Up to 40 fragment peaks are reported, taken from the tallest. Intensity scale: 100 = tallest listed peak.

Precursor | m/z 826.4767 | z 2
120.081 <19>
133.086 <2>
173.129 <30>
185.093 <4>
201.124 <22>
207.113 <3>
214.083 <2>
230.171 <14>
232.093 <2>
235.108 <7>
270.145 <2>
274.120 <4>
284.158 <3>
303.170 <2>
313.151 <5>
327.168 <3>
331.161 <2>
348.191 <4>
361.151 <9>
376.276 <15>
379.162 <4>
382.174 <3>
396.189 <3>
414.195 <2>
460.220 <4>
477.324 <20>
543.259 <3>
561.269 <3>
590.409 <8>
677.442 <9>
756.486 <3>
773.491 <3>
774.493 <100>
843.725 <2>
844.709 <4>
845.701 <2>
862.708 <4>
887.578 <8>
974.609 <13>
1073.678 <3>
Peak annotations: 120.081 = imm F | 173.129 = a2 | 185.093 = int. PS | 201.124 = b2 | 207.113 = int. FS-CO | 214.083 = int. SGS-H2O | 230.171 = tag ion | 232.093 = int. SGS | 235.108 = int. FS | 331.161 = int. SGSV | 348.191 = b3 | 376.276 = y1 | 379.162 = int. FSGS | 477.324 = y2 | 561.269 = b6-H2O | 590.409 = y3 | 677.442 = y4 | 756.486 = y5-H2O | 774.493 = y5 | 887.578 = y6 | 974.609 = y7 | 1073.678 = y8
Ranked matches:
  TVFSGSVSIPSITK(tmt) [99%]
Molecular formula: C72[13C]4H127N16[15N]O23 | Precursor error: -0.4 ppm | Explained intensity: 83% | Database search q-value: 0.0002 | Protein match: Serine/threonine-protein kinase MRCK alpha (Cdc42bpa, Q3UU96) | Protein positions: 1593-1606 | Stretches of unproven order: T1-V2, S4-S6

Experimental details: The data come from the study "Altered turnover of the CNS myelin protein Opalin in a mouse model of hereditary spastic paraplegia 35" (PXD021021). The material is from Mus musculus. The study asks how loss of fatty acid 2-hydroxylase (FA2H), the cause of spastic paraplegia 35, changes the protein make-up of central nervous system myelin. Brain myelin from wild-type and FA2H knockout mice aged 6, 13 and 17 months was compared by TMT-labelled quantitative proteomics. Sample conditions: material: brain myelin; mixed conditions: wild type and FA2H knockout at 6, 13 and 17 months. The protease here was trypsin. Acquired on LTQ Orbitrap Velos. Processing: isotope clusters collapsed and converted to charge 1; other peaks left as measured.